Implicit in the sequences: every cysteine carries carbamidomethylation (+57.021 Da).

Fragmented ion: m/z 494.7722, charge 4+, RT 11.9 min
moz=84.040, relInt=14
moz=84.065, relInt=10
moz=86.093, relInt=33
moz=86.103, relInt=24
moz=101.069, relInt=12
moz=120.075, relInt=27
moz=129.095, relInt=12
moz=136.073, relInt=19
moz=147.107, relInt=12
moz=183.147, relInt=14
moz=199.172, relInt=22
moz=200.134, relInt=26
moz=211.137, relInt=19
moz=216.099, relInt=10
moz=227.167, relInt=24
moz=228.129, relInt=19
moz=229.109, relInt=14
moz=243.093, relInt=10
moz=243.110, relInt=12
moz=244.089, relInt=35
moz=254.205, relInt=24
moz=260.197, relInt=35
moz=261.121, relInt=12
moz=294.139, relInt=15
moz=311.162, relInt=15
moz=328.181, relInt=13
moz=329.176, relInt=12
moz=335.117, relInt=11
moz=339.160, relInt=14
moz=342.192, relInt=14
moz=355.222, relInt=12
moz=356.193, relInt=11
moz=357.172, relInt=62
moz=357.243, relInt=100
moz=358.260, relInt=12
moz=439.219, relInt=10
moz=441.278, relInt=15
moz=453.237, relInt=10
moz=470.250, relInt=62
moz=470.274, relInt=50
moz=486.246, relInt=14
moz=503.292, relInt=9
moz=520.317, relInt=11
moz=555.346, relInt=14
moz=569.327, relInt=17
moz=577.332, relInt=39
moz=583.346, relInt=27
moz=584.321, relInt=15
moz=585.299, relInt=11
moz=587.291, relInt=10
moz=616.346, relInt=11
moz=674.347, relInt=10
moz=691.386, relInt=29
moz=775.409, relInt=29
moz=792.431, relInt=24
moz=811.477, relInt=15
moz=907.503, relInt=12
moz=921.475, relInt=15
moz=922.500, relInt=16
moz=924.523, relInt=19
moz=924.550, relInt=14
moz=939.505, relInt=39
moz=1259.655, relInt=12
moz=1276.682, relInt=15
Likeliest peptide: IIQDLVQNIFTNGYPLK (0.99)
Molecular formula: C92H146N22O26 | Error: -9.2 ppm | Cleavages seen: 12 of 16 | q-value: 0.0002 | Neutral mass: 1975.060 Da
Annotated peaks: 86.093 a1 | 101.069 immonium Q | 136.073 immonium Y | 216.099 int(TN) | 227.167 b2 | 243.110 int(QN) | 244.089 int(QD) | 260.197 y2 | 261.121 int(YP) | 328.181 int(DLV) | 355.222 b3 | 356.193 int(QNI) | 357.172 int(IQD) | 357.243 y3 | 453.237 b4-NH3 | 470.250 b4 | 503.292 y4-NH3 | 520.317 y4 | 555.346 a5 | 577.332 y5 | 583.346 b5 | 674.347 y6-NH3 | 691.386 y6 | 775.409 y7-NH3 | 792.431 y7 | 907.503 b8-NH3 | 921.475 y8-H2O | 922.500 y8-NH3 | 924.523 b8 | 939.505 y8 | 1276.682 y11-H2O

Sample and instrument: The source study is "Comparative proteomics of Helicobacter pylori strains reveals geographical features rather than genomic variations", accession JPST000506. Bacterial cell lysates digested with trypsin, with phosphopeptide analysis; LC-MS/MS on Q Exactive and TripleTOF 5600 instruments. The sample: organism: Helicobacter pylori. Proteolysis: trypsin.